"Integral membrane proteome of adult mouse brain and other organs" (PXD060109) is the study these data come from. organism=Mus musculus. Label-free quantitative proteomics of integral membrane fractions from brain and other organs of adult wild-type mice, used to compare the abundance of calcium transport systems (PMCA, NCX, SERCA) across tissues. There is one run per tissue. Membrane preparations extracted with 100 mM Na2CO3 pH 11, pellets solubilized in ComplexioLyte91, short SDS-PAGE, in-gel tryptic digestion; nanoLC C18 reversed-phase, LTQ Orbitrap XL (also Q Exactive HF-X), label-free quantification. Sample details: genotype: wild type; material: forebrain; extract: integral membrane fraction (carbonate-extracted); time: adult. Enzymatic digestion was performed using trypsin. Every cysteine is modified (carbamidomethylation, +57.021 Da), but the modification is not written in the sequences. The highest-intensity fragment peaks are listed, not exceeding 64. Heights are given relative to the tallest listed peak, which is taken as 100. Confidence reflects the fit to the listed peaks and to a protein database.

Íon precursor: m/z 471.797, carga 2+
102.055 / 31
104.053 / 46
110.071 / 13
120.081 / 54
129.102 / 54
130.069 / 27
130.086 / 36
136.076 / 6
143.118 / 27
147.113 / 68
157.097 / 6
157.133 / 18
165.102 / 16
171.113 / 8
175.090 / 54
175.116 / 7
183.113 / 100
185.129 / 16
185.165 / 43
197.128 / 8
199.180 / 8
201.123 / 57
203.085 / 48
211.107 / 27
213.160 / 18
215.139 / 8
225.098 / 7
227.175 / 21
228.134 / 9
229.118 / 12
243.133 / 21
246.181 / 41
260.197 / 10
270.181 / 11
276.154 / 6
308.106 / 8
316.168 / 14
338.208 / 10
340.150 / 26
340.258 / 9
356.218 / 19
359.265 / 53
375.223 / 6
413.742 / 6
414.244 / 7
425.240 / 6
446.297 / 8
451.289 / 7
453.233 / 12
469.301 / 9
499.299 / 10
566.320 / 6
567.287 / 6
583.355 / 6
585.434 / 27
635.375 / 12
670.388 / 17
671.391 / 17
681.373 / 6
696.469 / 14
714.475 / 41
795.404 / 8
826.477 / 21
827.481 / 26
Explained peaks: 147.11 (y1 +K); 246.18 (y2 +V); 359.27 (y3 +L); 585.43 (y5 +LI); 714.48 (y6 +E); 229.12 (b2 +EV); 129.10 (y1-H2O); 130.09 (y1-NH3); 696.47 (y6-H2O); 211.11 (b2-H2O); 340.15 (b3-H2O); 453.23 (b4-H2O); 566.32 (b5-H2O); 102.06 (a1); 201.12 (a2); 338.21 (internal ELI-H2O); 340.26 (internal LIL); 356.22 (internal ELI); 469.30 (internal ELIL)
Peptide candidates:
1. EVELILVK - 0.98
Chemical formula: C44H79N9O13; Intensity explained: 41%; Bonds covered: 5 of 7; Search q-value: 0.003; Species: Mus musculus; Precursor neutral mass: 941.579 Da
Looks chimeric with: MALVGLGVSHSVLK (3+, m/z 470.94): 203.09 (b2); 260.20 (y2); 316.17 (b3); 446.30 (y4); 583.36 (y5); 670.39 (y6); 826.48 (y8)